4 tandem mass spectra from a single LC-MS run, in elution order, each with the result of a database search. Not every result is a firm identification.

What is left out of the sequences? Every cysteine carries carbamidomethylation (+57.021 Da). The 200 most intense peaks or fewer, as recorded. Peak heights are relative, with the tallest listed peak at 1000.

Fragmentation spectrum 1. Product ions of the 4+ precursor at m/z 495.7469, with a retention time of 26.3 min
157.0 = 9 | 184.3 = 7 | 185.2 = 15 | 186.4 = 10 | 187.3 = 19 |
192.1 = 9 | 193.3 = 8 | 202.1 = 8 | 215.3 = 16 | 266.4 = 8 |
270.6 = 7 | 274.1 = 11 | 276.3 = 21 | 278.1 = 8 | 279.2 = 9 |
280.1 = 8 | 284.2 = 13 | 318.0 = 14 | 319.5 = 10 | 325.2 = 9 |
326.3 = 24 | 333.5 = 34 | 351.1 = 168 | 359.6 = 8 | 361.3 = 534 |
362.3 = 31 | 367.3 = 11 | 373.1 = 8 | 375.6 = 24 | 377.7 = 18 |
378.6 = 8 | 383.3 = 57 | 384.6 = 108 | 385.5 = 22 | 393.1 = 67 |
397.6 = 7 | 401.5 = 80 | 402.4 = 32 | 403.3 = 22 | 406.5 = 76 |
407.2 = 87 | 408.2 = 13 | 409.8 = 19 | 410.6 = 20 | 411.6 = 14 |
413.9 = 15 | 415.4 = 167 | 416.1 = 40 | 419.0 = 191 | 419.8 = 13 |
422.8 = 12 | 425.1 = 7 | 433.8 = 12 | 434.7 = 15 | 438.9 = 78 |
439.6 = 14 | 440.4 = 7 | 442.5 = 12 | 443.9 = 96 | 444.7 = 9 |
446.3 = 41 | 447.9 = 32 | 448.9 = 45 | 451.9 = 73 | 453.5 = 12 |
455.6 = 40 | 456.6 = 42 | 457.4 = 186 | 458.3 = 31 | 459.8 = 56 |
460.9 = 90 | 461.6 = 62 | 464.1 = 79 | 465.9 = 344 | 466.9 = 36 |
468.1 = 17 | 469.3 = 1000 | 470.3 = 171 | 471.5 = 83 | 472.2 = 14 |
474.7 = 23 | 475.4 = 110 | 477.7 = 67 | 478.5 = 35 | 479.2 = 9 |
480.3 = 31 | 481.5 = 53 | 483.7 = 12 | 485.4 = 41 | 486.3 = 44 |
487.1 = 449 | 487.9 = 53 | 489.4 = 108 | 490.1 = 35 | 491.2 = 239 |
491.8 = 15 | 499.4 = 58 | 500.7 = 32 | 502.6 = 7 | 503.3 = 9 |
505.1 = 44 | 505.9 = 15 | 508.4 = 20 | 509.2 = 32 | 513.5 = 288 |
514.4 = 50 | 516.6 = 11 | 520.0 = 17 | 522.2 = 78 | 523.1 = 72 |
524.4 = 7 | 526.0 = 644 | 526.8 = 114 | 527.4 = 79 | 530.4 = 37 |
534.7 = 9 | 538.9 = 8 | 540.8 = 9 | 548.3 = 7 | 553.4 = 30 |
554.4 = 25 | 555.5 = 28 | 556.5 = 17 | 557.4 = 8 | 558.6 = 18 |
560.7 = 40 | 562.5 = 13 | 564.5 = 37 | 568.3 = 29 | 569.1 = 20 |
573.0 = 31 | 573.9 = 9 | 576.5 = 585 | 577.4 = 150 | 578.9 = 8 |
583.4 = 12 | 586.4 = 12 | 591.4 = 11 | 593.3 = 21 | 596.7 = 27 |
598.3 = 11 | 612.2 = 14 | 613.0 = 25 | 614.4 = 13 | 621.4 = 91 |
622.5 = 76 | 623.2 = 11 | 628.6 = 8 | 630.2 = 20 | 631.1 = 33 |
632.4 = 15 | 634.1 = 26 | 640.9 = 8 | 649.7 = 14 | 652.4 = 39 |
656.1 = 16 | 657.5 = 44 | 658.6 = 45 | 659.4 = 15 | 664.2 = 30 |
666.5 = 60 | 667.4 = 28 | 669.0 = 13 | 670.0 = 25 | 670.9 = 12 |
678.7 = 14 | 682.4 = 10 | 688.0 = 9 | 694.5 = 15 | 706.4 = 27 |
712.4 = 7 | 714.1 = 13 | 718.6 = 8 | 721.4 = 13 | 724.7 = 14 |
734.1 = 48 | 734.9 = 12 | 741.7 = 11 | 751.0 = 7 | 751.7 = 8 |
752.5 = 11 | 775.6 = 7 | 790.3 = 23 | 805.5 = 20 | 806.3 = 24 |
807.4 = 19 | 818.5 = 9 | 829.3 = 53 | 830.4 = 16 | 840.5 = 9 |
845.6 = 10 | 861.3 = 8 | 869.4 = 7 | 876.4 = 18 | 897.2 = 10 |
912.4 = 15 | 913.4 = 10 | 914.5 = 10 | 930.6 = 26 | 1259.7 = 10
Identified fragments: no assignments
What it could be: none found

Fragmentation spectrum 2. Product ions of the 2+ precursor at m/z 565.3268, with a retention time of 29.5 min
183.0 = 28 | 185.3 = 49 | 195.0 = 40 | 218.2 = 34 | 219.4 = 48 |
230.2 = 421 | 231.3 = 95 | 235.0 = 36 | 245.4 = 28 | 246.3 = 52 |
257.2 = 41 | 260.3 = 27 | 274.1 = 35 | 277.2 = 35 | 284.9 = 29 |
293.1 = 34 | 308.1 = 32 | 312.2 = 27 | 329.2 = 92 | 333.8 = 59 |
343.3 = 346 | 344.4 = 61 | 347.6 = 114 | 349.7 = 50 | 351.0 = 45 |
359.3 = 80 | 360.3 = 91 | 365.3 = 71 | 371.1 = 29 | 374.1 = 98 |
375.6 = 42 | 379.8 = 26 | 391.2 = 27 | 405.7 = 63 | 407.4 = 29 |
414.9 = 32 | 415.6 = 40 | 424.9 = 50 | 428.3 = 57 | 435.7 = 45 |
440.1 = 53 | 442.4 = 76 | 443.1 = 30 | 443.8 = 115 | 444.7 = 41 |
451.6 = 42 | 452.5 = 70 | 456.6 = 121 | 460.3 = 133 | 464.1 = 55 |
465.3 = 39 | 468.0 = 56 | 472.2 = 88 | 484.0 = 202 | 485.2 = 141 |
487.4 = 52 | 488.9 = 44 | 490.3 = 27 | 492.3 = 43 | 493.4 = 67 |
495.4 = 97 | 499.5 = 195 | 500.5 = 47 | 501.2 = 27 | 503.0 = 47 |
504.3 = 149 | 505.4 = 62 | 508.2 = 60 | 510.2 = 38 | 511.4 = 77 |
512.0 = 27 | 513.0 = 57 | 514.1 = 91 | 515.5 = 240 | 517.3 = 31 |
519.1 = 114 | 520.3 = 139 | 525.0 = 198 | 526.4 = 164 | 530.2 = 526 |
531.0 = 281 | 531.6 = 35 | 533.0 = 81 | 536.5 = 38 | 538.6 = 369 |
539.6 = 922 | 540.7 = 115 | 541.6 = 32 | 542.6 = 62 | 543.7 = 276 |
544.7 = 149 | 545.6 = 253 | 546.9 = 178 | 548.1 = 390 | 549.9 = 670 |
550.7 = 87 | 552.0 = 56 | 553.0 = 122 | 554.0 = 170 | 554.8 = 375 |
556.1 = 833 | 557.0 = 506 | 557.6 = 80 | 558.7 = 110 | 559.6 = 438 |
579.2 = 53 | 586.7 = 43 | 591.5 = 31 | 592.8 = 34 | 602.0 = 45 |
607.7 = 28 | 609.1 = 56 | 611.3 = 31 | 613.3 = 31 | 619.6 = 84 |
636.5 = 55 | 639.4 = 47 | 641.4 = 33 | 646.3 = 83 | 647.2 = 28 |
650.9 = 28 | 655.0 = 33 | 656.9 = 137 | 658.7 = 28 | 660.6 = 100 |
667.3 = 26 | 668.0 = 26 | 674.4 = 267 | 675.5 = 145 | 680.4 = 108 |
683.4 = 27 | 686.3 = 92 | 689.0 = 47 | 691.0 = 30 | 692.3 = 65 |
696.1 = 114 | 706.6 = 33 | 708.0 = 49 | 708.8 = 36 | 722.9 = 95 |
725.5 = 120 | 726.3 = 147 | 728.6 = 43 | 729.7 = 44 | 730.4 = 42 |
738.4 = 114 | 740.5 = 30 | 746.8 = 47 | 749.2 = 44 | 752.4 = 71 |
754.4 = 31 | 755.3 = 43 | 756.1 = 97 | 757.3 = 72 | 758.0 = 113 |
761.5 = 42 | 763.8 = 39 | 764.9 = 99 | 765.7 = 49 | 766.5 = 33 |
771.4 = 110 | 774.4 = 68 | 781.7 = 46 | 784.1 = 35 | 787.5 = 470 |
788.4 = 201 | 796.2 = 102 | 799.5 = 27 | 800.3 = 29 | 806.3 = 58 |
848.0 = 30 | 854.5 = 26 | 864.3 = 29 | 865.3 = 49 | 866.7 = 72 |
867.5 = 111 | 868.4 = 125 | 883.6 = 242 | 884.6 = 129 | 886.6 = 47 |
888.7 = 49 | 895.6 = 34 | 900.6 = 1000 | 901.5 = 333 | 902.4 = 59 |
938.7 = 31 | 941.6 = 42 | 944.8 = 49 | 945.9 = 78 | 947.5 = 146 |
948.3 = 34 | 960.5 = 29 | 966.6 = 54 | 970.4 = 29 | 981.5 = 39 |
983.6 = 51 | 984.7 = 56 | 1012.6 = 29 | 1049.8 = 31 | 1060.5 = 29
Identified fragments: y2 = 246.3 | y3 = 374.1 | y7 = 867.5 | b8 = 983.6 | b6-H2O = 738.4 | precursor-H2O²⁺ = 556.1
What it could be:
1. YVAKM[Oxidation]FKVK 30%

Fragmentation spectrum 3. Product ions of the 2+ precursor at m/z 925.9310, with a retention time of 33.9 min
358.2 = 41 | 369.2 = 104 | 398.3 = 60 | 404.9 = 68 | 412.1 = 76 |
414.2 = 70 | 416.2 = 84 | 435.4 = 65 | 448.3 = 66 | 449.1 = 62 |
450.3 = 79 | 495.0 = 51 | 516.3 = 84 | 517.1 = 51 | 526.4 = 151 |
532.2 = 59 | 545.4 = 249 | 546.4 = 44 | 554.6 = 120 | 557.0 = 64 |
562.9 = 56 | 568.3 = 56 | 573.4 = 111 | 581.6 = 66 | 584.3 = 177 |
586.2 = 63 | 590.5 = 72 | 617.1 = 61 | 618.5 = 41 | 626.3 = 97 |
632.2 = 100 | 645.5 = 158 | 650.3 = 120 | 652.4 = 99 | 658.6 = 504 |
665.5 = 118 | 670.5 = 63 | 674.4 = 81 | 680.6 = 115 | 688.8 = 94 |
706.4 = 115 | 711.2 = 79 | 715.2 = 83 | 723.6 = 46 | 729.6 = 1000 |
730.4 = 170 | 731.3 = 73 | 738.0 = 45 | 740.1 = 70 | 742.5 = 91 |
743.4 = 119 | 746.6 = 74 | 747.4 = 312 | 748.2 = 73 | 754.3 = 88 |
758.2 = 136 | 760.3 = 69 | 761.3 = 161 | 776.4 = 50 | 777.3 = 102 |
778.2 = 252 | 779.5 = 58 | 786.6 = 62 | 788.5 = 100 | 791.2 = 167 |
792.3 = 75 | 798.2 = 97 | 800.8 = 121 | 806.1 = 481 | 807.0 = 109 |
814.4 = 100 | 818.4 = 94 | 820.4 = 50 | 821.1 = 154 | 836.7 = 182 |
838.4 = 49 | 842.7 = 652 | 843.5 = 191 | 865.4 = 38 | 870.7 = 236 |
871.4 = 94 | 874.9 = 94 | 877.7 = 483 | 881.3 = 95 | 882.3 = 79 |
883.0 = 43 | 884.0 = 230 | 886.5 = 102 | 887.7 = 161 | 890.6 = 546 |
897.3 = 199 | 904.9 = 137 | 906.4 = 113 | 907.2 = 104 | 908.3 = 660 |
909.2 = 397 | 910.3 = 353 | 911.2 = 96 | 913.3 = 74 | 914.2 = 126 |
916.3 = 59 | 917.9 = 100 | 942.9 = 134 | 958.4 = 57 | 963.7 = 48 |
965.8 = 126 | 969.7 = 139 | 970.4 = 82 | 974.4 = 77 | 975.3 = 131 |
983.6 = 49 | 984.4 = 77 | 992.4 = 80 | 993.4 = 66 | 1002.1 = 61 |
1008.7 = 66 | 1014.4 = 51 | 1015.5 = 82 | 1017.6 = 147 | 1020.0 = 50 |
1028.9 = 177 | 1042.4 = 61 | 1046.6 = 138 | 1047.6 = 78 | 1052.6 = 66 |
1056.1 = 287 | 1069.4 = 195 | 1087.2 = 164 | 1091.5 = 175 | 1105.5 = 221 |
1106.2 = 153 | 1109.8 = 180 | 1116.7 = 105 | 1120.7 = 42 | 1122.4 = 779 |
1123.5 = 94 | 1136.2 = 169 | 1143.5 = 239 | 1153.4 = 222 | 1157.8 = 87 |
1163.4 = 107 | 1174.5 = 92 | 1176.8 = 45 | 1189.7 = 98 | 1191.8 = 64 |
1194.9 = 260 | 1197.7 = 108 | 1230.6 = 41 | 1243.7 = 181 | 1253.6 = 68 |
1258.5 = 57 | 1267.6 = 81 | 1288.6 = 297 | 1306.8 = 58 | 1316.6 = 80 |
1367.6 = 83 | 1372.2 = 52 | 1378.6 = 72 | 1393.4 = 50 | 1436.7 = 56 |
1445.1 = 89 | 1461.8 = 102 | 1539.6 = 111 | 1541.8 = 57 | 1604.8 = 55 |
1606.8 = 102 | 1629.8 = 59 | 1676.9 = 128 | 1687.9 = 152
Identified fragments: y4 = 545.4 | y5 = 658.6 | y6 = 729.6 | y7 = 842.7 | y8 = 1028.9 | y9 = 1157.8 | y14 = 1687.9 | b9 = 1122.4 | b11 = 1306.8 | b14 = 1676.9 | b8-NH3 = 992.4 | b9-NH3 = 1105.5 | b11-H2O = 1288.6 | y4 13C = 546.4 | b9 13C = 1123.5
What it could be:
1. YANDDDEWIALEQIR 98%
Theoretical neutral mass: 1849.8483 Da
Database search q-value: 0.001
Order not shown by the fragments: A2-D6, E12-I14

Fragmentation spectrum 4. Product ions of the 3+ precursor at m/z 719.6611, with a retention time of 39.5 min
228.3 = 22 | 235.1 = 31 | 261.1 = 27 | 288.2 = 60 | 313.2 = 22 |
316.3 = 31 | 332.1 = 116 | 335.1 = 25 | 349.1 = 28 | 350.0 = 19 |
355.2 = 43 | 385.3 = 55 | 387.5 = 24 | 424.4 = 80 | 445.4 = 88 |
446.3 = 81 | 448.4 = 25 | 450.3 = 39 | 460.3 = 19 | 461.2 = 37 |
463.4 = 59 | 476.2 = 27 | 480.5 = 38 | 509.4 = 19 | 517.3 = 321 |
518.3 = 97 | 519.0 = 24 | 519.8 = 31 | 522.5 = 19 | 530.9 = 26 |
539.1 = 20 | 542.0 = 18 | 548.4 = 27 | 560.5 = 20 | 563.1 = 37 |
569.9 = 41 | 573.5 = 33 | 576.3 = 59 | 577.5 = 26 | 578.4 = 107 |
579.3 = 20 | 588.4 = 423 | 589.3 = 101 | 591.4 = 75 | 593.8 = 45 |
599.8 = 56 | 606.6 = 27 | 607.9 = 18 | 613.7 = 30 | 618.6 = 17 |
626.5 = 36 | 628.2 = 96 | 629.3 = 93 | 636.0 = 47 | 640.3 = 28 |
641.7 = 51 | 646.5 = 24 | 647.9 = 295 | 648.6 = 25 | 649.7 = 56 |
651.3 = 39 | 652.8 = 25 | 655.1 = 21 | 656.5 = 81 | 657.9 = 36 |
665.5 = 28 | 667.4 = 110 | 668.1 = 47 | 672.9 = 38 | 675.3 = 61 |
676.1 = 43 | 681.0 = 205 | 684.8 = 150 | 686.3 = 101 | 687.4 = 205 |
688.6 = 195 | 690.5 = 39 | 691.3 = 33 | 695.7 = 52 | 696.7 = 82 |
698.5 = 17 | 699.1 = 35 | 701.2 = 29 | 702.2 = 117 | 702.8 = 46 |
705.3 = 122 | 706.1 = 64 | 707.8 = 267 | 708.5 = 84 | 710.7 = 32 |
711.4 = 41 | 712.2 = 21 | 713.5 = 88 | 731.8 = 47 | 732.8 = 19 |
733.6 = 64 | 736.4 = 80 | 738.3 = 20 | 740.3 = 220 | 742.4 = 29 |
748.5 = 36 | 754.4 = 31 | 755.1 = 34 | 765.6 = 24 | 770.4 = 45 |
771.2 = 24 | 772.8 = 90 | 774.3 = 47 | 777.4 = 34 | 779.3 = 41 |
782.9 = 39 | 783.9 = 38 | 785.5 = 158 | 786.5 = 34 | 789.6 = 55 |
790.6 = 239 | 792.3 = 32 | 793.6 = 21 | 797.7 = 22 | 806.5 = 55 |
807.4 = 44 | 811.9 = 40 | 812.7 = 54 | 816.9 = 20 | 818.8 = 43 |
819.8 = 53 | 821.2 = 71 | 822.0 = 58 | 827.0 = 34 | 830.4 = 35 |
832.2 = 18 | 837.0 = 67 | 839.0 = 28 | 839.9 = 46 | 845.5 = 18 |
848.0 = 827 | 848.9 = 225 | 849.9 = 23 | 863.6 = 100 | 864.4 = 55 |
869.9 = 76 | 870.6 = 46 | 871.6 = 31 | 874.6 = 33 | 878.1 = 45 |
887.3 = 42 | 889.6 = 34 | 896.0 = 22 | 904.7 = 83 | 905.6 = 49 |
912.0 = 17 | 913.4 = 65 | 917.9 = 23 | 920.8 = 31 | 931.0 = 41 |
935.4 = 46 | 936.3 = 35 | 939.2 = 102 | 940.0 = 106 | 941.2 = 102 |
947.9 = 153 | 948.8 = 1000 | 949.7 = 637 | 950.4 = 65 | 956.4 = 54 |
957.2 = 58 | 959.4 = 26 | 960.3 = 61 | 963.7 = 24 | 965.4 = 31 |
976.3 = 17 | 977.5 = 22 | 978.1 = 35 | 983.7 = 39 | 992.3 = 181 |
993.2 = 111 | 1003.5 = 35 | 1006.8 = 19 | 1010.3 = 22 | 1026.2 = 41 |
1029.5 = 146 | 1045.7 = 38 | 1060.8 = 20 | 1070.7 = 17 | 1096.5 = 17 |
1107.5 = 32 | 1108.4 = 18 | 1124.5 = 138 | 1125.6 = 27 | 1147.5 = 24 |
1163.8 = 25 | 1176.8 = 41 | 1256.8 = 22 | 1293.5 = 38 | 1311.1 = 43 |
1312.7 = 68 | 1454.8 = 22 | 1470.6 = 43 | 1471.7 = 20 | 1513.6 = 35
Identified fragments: no assignments
What it could be: none found

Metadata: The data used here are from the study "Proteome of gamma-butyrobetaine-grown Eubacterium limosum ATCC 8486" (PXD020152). This sample is of Eubacterium limosum origin. Proteome of Eubacterium limosum grown on gamma-butyrobetaine to identify enzymes for its demethylation. Four biological replicate cultures were analyzed; comparison to lactate-grown cells comes from earlier datasets. Cells lysed (RIPA, urea/thiourea), TCA precipitated, reduced, alkylated, trypsin digested; online 2D LC (high-pH C18 in 8 fractions, then low-pH C18) on Orbitrap Fusion, data-dependent MS/MS. Digestion protease: trypsin. Instrument of acquisition: Orbitrap Fusion. Fragments were measured at unit resolution, so match them within 0.5 m/z.